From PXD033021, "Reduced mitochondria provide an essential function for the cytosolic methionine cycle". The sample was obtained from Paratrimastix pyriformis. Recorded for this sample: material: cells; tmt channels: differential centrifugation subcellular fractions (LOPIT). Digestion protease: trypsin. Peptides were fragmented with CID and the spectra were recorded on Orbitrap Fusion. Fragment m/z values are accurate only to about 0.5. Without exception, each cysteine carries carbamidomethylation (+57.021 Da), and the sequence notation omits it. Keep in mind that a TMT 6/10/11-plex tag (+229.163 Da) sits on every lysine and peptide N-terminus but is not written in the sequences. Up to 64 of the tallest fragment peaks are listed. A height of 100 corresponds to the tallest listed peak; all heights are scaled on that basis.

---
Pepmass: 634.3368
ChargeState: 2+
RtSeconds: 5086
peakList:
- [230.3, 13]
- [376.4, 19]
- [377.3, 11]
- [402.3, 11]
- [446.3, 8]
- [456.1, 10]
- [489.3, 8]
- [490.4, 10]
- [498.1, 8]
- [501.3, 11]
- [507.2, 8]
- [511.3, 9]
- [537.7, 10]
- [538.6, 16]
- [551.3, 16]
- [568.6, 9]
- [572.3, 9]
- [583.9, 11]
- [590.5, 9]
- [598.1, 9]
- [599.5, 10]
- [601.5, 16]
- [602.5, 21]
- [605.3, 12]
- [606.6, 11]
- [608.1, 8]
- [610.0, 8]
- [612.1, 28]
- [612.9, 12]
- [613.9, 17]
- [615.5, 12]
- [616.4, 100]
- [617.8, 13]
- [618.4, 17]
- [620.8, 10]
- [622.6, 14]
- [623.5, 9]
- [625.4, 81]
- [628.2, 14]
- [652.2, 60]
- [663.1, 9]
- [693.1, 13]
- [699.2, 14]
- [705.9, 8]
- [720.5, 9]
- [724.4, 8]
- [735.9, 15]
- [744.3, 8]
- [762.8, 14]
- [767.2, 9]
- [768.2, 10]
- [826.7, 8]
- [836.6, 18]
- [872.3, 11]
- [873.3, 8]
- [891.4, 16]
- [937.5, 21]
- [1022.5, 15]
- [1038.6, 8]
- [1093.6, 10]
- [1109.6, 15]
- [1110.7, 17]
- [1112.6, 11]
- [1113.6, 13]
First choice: TAVDQFMAR
Probability correct: 99%
Formula: C52[13C]4H91N14[15N]O16S
Precursor mass error: -0.2 ppm
Explained intensity: 36%
Bonds covered: 8 of 8
Measured neutral mass: 1266.659 Da
Residues the ladder does not order: none
Annotated peaks:
* 616.4 = b4
* 625.4 = precursor-H2O(2+)
* 652.2 = y5
* 937.5 = y8
* 891.4 = b6
* 1022.5 = b7
* 501.3 = b3
* 402.3 = b2
* 1093.6 = b8
* 767.2 = y6
* 507.2 = y4-NH3
* 744.3 = b5